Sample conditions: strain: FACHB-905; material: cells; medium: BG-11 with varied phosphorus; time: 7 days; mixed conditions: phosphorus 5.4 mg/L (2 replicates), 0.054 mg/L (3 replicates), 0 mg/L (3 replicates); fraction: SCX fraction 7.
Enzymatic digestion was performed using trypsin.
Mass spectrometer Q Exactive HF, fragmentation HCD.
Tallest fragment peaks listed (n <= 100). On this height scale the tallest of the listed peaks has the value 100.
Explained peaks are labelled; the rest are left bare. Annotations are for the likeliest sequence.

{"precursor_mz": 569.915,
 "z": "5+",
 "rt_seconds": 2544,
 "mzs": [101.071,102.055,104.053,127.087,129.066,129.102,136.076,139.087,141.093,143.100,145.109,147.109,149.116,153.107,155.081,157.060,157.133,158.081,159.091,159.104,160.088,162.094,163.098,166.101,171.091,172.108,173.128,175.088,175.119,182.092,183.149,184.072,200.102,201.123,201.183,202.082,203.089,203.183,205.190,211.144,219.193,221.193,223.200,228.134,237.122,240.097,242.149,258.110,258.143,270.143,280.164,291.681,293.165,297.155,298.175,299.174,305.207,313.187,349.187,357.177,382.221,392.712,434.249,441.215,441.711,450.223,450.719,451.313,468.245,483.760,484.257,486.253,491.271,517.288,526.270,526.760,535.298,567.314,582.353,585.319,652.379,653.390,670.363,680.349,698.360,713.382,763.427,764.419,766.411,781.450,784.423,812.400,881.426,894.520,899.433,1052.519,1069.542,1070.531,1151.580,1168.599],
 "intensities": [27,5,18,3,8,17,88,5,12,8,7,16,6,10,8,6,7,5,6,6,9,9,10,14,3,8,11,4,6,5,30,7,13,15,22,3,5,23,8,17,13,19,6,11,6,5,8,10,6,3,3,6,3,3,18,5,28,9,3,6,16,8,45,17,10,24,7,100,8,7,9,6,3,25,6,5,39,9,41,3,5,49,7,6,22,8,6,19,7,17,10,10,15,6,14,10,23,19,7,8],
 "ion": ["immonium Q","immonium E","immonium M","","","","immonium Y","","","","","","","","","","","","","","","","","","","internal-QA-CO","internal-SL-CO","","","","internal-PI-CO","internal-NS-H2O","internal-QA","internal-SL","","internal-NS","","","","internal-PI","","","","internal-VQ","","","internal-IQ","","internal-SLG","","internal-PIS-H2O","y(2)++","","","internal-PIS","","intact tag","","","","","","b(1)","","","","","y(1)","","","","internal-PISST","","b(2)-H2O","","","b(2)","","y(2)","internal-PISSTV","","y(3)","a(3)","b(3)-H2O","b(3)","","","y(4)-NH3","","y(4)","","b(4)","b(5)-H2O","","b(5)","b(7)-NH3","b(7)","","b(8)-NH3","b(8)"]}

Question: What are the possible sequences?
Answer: {"[iTRAQ8plex]-ETYNSLGVPISSTVQAIQAMK[iTRAQ8plex]": "99%"}